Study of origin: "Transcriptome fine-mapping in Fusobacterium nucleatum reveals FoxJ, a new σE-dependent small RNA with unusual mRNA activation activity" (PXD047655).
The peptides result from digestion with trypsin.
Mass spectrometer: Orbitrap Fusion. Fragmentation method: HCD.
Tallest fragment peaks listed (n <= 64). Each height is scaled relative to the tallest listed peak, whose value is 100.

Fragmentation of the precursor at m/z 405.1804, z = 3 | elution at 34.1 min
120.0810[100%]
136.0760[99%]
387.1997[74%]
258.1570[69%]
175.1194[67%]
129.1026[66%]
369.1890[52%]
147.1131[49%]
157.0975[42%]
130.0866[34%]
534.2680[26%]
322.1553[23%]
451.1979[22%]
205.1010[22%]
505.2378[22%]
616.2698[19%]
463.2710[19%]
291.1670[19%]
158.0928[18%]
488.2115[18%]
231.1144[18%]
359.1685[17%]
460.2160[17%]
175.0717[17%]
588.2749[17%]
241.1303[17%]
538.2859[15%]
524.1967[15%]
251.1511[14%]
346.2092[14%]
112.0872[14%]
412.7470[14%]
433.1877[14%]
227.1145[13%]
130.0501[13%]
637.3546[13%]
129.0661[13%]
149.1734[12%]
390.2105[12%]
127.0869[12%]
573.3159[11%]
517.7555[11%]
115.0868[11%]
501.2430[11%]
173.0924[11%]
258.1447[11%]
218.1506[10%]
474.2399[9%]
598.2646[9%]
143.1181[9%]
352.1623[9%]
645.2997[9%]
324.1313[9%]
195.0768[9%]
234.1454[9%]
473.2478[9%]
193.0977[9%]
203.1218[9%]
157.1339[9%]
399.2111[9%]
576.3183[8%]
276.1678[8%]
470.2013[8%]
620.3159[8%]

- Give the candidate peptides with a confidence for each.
  DSREQFEM[Oxidation]R - confident, 99%

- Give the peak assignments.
  175.12 -> y1 | 322.16 -> y2 | 451.20 -> y3 | 598.26 -> y4 | 359.17 -> b3 | 488.21 -> b4 | 616.27 -> b5 | 158.09 -> y1-NH3 | 258.16 -> y2-CH4SO | 387.20 -> y3-CH4SO | 433.19 -> y3-H2O | 534.27 -> y4-CH4SO | 470.20 -> b4-H2O | 175.07 -> a2 | 460.22 -> a4 | 588.27 -> a5 | 501.24 -> SREQ internal | 112.09 -> imm R-NH3 | 120.08 -> imm F

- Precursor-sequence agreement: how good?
  The error is 0.0 ppm, given a calculated m/z of 405.1804.

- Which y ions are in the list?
  y1, y2, y3 and y4.

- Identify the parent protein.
  Small ribosomal subunit protein uS10 (rpsJ, Q8RIF4), residues 60 to 68.

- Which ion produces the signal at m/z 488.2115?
  The peak at m/z 488.2115 comes from b4, that is, the first 4 residues (DSRE), charge 1+.